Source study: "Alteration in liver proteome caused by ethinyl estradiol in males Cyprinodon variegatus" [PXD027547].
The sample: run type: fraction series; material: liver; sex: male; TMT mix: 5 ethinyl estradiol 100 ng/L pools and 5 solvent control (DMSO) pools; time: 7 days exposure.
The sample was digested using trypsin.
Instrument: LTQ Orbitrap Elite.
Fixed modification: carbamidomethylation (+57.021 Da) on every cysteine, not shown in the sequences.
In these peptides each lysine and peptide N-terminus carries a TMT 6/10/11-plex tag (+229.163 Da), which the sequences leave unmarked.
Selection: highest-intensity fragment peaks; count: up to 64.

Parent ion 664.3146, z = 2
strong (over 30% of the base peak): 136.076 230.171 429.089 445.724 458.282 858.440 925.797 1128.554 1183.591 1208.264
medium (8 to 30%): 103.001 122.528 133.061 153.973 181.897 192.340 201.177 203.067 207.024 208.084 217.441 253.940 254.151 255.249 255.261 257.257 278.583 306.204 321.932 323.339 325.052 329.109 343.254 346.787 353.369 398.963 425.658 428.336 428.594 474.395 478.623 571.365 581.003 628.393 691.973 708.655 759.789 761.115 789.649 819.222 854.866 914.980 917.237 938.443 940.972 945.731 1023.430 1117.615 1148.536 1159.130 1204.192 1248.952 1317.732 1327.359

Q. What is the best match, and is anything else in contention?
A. LDLGDDYSSN
Assignment confidence: 0.99

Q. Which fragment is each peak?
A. 133.061 is y1; 343.254 is b1; 458.282 is b2; 571.365 is b3; 628.393 is b4; 858.440 is b6; 203.067 is y2-NH3; 136.076 is imm Y; 230.171 is intact tag

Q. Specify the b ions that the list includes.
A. b1, b2, b3, b4 and b6.

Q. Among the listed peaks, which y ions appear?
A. y1.